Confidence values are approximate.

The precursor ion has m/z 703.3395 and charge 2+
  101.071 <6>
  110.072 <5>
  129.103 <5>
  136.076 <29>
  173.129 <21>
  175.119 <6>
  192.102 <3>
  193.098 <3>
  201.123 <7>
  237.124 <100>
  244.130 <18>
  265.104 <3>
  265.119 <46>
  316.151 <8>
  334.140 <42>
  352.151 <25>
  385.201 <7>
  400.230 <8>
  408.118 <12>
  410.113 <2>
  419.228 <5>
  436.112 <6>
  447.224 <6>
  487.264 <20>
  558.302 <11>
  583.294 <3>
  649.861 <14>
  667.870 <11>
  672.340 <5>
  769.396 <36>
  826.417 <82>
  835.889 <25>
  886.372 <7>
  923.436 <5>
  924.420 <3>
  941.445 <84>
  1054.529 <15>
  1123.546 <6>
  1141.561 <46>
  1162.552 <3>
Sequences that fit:
1) TYSIDGPNASRPQ (0.99)
Bonds covered: 10 of 12 | Protein: Erbin (ERBIN, Q96RT1) | Position in protein: 1131-1143 | Protein's organism: Homo sapiens | Observed mass: 1404.664 Da | Order taken from the database: T1-Y2, P12-Q13
Annotated peaks:
  101.071 <6> = imm(Q)
  110.072 <5> = unknown
  129.103 <5> = unknown
  136.076 <29> = imm(Y)
  173.129 <21> = internal SI-CO
  175.119 <6> = unknown
  192.102 <3> = unknown
  193.098 <3> = unknown
  201.123 <7> = internal SI
  237.124 <100> = a2
  244.130 <18> = y2
  265.104 <3> = unknown
  265.119 <46> = b2
  316.151 <8> = internal SID
  334.140 <42> = b3-H2O
  352.151 <25> = b3
  385.201 <7> = y7^2
  400.230 <8> = y3
  408.118 <12> = unknown
  410.113 <2> = unknown
  419.228 <5> = unknown
  436.112 <6> = unknown
  447.224 <6> = b4-H2O
  487.264 <20> = y4
  558.302 <11> = y5
  583.294 <3> = unknown
  649.861 <14> = unknown
  667.870 <11> = unknown
  672.340 <5> = y6
  769.396 <36> = y7
  826.417 <82> = y8
  835.889 <25> = unknown
  886.372 <7> = unknown
  923.436 <5> = y9-H2O
  924.420 <3> = y9-NH3
  941.445 <84> = y9
  1054.529 <15> = y10
  1123.546 <6> = y11-H2O
  1141.561 <46> = y11
  1162.552 <3> = b11

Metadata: Species: Homo sapiens. Fragmentation by HCD.